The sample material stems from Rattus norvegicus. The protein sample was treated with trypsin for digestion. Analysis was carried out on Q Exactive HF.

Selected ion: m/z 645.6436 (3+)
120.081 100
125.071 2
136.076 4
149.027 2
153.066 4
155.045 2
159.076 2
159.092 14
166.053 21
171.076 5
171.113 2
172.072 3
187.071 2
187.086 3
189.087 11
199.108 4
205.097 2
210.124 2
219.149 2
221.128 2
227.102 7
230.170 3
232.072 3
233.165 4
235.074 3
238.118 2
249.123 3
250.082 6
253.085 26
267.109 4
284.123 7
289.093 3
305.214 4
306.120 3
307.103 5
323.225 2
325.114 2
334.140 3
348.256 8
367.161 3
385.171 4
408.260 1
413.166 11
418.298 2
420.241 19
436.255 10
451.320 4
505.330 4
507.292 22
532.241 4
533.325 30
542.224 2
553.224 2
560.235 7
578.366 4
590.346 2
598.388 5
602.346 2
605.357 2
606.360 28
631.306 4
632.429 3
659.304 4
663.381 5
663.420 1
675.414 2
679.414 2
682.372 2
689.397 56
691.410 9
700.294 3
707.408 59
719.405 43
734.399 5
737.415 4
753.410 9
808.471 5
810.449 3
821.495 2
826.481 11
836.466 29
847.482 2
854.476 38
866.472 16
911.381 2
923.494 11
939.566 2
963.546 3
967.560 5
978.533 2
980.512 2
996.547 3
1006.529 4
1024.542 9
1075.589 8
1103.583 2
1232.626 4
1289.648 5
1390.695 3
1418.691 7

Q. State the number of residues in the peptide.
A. 14 amino acid residues.

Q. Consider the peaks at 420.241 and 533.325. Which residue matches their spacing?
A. A gap of 113.084 fits leucine or isoleucine (L/I), residue mass 113.084.

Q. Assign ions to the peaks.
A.
- 120.081: imm(F)
- 719.405: b3+
- 533.325: b2+
- 253.085: y2+
- 166.053: y1+
- 420.241: b1+
- 866.472: b4+
- 159.092: imm(W)
- 923.494: b5+
- 413.166: int. PEGE
- 189.087: y2-CH4SO+
- 691.410: a3+
- 1024.542: b6+
- 284.123: int. PEG
- 1418.691: b10-H2O+
- 560.235: int. PEGEF
- 1289.648: b9-H2O+
- 1006.529: b6-H2O+
- 1232.626: b8-H2O+
- 305.214: tag ion
- 385.171: int. GTPE
- 659.304: int. PEGEFV
- 505.330: a2+
- 334.140: y3-H2O+
- 235.074: y2-H2O+
- 996.547: a6+
- 911.381: y8+
- 1103.583: b7-H2O+

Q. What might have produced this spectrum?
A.
  [TMTpro]-DIWFGTPEGEFVSM[Oxidation] | 99%